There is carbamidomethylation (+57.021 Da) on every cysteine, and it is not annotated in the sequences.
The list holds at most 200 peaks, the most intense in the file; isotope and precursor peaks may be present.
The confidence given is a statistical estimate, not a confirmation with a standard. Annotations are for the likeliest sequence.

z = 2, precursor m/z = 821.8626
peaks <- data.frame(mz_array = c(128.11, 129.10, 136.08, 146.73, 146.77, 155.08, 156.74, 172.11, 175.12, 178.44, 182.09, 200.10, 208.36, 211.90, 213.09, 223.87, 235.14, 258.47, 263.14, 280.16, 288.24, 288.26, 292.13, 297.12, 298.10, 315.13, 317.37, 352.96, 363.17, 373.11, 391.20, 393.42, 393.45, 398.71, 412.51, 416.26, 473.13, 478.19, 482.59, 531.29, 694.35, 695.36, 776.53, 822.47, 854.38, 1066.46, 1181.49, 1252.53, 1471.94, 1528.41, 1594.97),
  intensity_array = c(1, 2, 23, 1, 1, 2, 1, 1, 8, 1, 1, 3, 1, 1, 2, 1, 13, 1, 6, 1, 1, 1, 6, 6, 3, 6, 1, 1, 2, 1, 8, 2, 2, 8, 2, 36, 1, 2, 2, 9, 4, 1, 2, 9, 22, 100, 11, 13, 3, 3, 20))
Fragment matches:
175.12 → y1
416.26 → y4
531.29 → y5
694.35 → y6
854.38 → y7
1066.46 → y9
1181.49 → y10
1252.53 → y11
263.14 → b2
391.20 → b3
235.14 → a2
172.11 → int QA-CO
200.10 → int QA
213.09 → int DP
292.13 → int YQ
315.13 → int QAD
363.17 → int YQA
373.11 → int PDC
478.19 → int YQAD
136.08 → immonium Y
695.36 → y6 M+1
Leading candidate: VYQADPDCYN[Deamidated]GAIR
ID confidence: 99%
Mods: deamidation on N10
Error: +0.8 ppm
Backbone bonds with an ion: 9 of 13
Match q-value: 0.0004
Source protein: Nuclear movement protein related (A0A3Q0KLF0)
Position in protein: 130-143
Taxon: Schistosoma mansoni
Observed mass: 1641.711 Da
Order not fixed by the main ion series: V1-Y2, P6-D7, G11-I13

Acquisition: Sample source (organism): Schistosoma mansoni. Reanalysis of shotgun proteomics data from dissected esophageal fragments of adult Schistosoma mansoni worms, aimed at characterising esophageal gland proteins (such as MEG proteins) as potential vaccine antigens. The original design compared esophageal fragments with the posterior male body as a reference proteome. Protease for the digest: trypsin. Analysis was carried out on Q Exactive HF.